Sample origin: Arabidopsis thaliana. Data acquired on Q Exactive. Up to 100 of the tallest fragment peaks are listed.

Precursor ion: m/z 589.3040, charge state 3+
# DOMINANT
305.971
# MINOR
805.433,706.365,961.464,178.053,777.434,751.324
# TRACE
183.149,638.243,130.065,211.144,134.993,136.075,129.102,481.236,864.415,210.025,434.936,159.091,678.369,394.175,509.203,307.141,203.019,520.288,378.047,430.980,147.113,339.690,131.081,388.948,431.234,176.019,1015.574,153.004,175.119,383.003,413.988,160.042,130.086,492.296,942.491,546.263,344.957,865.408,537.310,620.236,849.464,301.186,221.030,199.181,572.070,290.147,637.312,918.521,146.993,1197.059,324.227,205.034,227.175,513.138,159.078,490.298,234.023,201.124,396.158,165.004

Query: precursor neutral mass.
By the relation M = (m/z − 1.00728) × 3, M is 1764.890 Da.

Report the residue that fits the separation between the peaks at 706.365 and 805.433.
The gap is 99.068, which matches valine (V), residue mass 99.068.

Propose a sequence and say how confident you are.
LRSYWVPLIEDSC(+57.02)K - almost certain

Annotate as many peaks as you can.
129.102 [y1-H2O], 130.086 [y1-NH3], 136.075 [immonium Y], 147.113 [y1], 159.091 [immonium W], 307.141 [y2], 324.227 [int PLI], 394.175 [y3], 481.236 [y8²⁺], 492.296 [a4], 509.203 [y4], 520.288 [b4], 546.263 [int YWVP], 620.236 [y5-H2O], 638.243 [y5], 678.369 [a5], 706.365 [b5], 751.324 [y6], 777.434 [a6], 805.433 [b6], 864.415 [y7], 865.408 [y7 iso1], 961.464 [y8], 1015.574 [b8]

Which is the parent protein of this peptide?
Small ribosomal subunit protein uS10c (RPS10, Q9LK61), residues 99 to 112.

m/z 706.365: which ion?
The identity of the m/z 706.365 peak is b5: the first 5 residues (LRSYW), charge 1+.

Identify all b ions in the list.
b4, b5, b6 and b8.